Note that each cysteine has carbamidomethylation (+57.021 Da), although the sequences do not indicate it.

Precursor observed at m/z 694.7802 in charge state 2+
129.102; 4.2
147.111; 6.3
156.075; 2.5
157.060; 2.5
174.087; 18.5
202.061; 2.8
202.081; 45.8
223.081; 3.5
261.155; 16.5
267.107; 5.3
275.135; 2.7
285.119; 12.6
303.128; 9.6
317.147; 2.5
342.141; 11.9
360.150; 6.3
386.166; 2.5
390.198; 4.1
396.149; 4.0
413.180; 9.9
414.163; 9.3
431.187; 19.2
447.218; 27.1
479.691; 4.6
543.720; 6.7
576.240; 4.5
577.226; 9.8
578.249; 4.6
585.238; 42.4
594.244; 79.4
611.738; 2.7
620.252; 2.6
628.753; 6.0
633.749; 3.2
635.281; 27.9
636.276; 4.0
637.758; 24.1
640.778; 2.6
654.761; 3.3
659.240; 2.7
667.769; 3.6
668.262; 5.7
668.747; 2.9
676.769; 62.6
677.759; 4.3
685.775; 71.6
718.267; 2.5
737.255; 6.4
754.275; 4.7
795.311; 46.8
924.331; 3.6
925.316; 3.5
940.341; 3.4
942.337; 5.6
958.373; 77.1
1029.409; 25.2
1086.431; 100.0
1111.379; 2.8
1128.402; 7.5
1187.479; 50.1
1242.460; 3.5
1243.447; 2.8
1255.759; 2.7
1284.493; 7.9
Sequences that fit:
1. NSTGAYCGMGENK, probability 0.99
Modifications: only the fixed ones; Monoisotopic mass: 1387.5496 Da; Precursor error: -2.7 ppm; Share of listed intensity explained: 85%; Bonds covered: 11 of 12; Order taken from the database: G8-M9
Peak assignments:
129.102; 4.2 [y1-H2O]
147.111; 6.3 [y1]
156.075; 2.5 [unassigned]
157.060; 2.5 [unassigned]
174.087; 18.5 [a2]
202.061; 2.8 [unassigned]
202.081; 45.8 [b2]
223.081; 3.5 [unassigned]
261.155; 16.5 [y2]
267.107; 5.3 [unassigned]
275.135; 2.7 [a3]
285.119; 12.6 [b3-H2O]
303.128; 9.6 [b3]
317.147; 2.5 [int(STGA)]
342.141; 11.9 [b4-H2O]
360.150; 6.3 [b4]
386.166; 2.5 [unassigned]
390.198; 4.1 [y3]
396.149; 4.0 [unassigned]
413.180; 9.9 [b5-H2O]
414.163; 9.3 [b5-NH3]
431.187; 19.2 [b5]
447.218; 27.1 [y4]
479.691; 4.6 [y8 2+]
543.720; 6.7 [y10 2+]
576.240; 4.5 [b6-H2O]
577.226; 9.8 [b6-NH3]
578.249; 4.6 [unassigned]
585.238; 42.4 [y11-H2O 2+]
594.244; 79.4 [b6]
611.738; 2.7 [unassigned]
620.252; 2.6 [unassigned]
628.753; 6.0 [y12-H2O 2+]
633.749; 3.2 [unassigned]
635.281; 27.9 [y6]
636.276; 4.0 [unassigned]
637.758; 24.1 [y12 2+]
640.778; 2.6 [unassigned]
654.761; 3.3 [unassigned]
659.240; 2.7 [unassigned]
667.769; 3.6 [unassigned]
668.262; 5.7 [unassigned]
668.747; 2.9 [unassigned]
676.769; 62.6 [unassigned]
677.759; 4.3 [unassigned]
685.775; 71.6 [prec-H2O 2+]
718.267; 2.5 [unassigned]
737.255; 6.4 [b7-NH3]
754.275; 4.7 [b7]
795.311; 46.8 [y7]
924.331; 3.6 [b9-H2O]
925.316; 3.5 [b9-NH3]
940.341; 3.4 [unassigned]
942.337; 5.6 [b9]
958.373; 77.1 [y8]
1029.409; 25.2 [y9]
1086.431; 100.0 [y10]
1111.379; 2.8 [b11-NH3]
1128.402; 7.5 [b11]
1187.479; 50.1 [y11]
1242.460; 3.5 [b12]
1243.447; 2.8 [unassigned]
1255.759; 2.7 [unassigned]
1284.493; 7.9 [unassigned]

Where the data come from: The sample: run type: standard. MS2 fragmentation method: HCD. These are synthetic peptides, not a digest.